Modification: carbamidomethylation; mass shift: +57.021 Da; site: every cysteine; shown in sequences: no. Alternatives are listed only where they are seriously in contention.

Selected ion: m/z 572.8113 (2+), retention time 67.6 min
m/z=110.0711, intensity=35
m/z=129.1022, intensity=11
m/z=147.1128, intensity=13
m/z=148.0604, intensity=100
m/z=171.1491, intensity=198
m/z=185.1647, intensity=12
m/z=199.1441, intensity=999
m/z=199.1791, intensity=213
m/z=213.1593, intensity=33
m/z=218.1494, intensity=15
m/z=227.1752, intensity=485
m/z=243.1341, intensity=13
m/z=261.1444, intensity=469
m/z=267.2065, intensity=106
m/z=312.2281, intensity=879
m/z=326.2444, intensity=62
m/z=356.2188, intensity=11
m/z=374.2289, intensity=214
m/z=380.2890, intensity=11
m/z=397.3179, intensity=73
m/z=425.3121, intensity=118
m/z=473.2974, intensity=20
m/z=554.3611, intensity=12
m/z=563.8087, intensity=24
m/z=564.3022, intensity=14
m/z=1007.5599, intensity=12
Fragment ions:
immonium H 110.07
y(1)-H2O 129.10
y(1) 147.11
y(2) 218.15
prec-H2O++ 563.81
prec-NH3++ 564.30
y(9) 1007.56
Leading candidate: HPFDAFIVAK (confidence 0.90)
PTMs: none; Matched intensity: 3%; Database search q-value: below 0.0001; Measured neutral mass: 1143.608 Da

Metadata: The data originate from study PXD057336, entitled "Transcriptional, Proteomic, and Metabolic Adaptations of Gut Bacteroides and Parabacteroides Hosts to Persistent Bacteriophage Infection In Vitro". The enzyme used for digestion was trypsin. The instrument in this experiment was Orbitrap Exploris 480; ions were fragmented by HCD.